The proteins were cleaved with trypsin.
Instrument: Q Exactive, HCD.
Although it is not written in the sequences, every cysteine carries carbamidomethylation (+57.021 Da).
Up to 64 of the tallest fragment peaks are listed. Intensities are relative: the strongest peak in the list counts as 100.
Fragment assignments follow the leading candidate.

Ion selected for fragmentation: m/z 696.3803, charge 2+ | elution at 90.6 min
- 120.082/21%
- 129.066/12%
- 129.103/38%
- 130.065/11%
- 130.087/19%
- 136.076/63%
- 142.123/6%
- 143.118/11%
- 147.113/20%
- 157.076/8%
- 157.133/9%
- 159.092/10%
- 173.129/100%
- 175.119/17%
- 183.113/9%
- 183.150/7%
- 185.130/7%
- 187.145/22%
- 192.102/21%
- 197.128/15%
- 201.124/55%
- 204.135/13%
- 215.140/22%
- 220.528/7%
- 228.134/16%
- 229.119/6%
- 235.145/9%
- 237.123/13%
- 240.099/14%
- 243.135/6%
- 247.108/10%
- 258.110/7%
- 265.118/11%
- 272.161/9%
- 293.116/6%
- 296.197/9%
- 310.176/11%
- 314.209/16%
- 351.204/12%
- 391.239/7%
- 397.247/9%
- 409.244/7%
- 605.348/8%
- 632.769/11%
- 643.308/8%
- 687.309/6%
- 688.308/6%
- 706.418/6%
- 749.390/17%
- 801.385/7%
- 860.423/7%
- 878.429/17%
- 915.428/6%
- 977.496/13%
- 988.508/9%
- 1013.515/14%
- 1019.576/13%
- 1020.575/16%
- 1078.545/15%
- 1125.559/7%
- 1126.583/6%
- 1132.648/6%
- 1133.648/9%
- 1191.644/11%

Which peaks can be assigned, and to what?
147.113 y1 +K; 391.239 y3 +LM; 749.390 y7; 878.429 y8 +E; 977.496 y9 +V; 1078.545 y10 +T; 1191.644 y11 +L; 201.124 b2 +SI; 314.209 b3 +L; 129.103 y1-H2O; 130.087 y1-NH3; 860.423 y8-H2O; 183.113 b2-H2O; 296.197 b3-H2O; 397.247 b4-H2O; 173.129 a2

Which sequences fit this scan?
SILTVEGTAELMK
Assignment confidence: fairly confident

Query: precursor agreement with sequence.
Theoretical m/z 696.3762; mass error +5.9 ppm.

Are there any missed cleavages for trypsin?
No missed cleavages.